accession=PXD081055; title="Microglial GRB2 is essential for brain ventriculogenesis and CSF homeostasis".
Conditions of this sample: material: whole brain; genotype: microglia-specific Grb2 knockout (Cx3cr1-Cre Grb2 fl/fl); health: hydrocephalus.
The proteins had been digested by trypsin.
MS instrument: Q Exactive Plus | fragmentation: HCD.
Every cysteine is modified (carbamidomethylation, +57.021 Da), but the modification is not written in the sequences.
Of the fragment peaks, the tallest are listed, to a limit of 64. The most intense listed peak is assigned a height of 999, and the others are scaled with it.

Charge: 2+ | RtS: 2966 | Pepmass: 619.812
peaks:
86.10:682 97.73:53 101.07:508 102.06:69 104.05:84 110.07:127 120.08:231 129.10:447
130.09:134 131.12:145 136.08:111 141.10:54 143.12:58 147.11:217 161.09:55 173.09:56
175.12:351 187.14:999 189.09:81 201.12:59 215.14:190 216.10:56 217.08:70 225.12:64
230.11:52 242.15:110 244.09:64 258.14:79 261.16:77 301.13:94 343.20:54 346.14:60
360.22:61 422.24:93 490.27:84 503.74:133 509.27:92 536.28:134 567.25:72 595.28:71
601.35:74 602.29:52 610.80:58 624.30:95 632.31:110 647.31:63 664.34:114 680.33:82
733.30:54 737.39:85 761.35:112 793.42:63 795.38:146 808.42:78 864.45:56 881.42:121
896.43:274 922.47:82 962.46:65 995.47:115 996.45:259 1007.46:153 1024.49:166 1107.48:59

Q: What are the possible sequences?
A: TLQTMQNFQK (99%)

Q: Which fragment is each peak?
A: y1 at 147.11, y3 at 422.24, y4 at 536.28, y5 at 664.34, y6 at 795.38, y7 at 896.43, y8 at 1024.49, b2 at 215.14, b3 at 343.20, y1-H2O at 129.10, y1-NH3 at 130.09, y2-NH3 at 258.14, y5-NH3 at 647.31, y8-NH3 at 1007.46, y8-H2O²⁺ at 503.74, a2 at 187.14, int QT at 230.11, int LQ at 242.15, immonium L/I at 86.10, immonium Q at 101.07, immonium M at 104.05, immonium F at 120.08

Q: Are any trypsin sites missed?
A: No.

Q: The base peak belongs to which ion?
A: Peak at m/z 187.14, assigned a2: the first 2 residues (TL), charge 1+, minus CO.

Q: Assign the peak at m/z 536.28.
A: m/z 536.28 = y4; the last 4 residues (NFQK), charge 1+.